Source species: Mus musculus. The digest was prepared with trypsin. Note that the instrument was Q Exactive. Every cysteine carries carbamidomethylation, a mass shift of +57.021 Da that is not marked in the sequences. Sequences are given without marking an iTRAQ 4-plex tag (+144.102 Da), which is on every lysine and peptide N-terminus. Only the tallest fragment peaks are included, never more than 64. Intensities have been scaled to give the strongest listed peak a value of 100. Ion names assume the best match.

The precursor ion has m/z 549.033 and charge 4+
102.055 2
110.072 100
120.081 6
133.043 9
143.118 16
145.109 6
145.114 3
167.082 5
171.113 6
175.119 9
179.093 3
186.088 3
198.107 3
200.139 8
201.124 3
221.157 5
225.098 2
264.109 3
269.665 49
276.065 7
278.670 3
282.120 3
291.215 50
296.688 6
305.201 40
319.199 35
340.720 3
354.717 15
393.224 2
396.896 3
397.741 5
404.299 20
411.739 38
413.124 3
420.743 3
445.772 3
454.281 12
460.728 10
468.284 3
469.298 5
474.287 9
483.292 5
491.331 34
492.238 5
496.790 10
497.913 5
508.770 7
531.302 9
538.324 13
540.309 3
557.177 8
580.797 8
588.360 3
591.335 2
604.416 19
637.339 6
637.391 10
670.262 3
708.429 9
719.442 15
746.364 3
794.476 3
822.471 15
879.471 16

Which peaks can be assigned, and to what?
imm H	110.072
imm C(cam)	133.043
VA-CO internal	143.118
tag ion	145.109
VA internal	171.113
AN internal	186.088
LS internal	201.124
SH internal	225.098
GSH-H2O internal	264.109
b4-H3PO4 2+	269.665
CD internal	276.065
GSH internal	282.120
y1	291.215
b5-H3PO4 2+	319.199
b6-H3PO4 2+	354.717
y2	404.299
b7-H3PO4 2+	411.739
HCD internal	413.124
b7 2+	460.728
b8-H3PO4 2+	468.284
b3	469.298
y3	491.331
b9-H3PO4 2+	496.790
y7 2+	508.770
b4-H3PO4	538.324
b10-H3PO4 2+	540.309
y9 2+	580.797
y4	604.416
y10 2+	637.339
b5-H3PO4	637.391
b6-H3PO4	708.429
y5	719.442
b13-H3PO4 2+	746.364
b7-H3PO4	822.471
y6	879.471

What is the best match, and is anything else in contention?
1. RAPS(ph)VANIGSHCDLSLK: very high

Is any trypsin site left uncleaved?
Missed cleavages: 1; C-terminal to R1.

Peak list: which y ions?
y1, y2, y3, y4, y5, y6, y7, y9 and y10.